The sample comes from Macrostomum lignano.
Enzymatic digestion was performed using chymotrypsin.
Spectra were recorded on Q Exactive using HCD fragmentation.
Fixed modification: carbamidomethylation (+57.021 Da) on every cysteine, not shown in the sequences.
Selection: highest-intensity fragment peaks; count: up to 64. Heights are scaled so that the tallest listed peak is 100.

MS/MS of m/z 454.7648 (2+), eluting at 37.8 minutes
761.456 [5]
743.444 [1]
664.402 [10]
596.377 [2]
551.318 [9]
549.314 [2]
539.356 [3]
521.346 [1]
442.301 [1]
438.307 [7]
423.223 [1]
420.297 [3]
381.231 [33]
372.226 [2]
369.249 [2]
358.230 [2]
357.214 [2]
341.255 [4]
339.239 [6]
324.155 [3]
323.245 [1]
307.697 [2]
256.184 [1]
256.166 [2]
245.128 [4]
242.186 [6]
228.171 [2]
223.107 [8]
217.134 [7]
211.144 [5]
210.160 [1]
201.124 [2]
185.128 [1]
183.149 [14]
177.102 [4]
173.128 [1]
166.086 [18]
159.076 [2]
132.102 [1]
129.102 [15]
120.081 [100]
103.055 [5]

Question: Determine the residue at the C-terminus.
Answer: That is phenylalanine (F).

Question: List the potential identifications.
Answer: FPLKVTGF
Confidence: 99%

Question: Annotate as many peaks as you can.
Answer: immonium F (120.081), int(TG) (159.076), y1 (166.086), int(VT-CO) (173.128), int(PL-CO) (183.149), int(VT) (201.124), int(PL) (211.144), a2 (217.134), y2 (223.107), int(KV) (228.171), int(LK) (242.186), b2 (245.128), y3 (324.155), int(PLK) (339.239), int(LKV) (341.255), b7++ (372.226), y7++ (381.231), y4 (423.223), int(PLKV) (438.307), int(LKVT) (442.301), int(PLKVT) (539.356), y5 (551.318), int(PLKVTG) (596.377), y6 (664.402), b7 (743.444), y7 (761.456)

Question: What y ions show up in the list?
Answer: y1, y2, y3, y4, y5, y6 and y7.

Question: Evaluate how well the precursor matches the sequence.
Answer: Using the theoretical m/z of 454.7656, one obtains an error of -1.9 ppm.

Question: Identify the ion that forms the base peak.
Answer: m/z 120.081 represents immonium F, namely the immonium ion of phenylalanine.

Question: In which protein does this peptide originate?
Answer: VWFD domain-containing protein (A0A1I8H5S9), residues 1323 to 1330 (not unique: other genes encoding it, 3).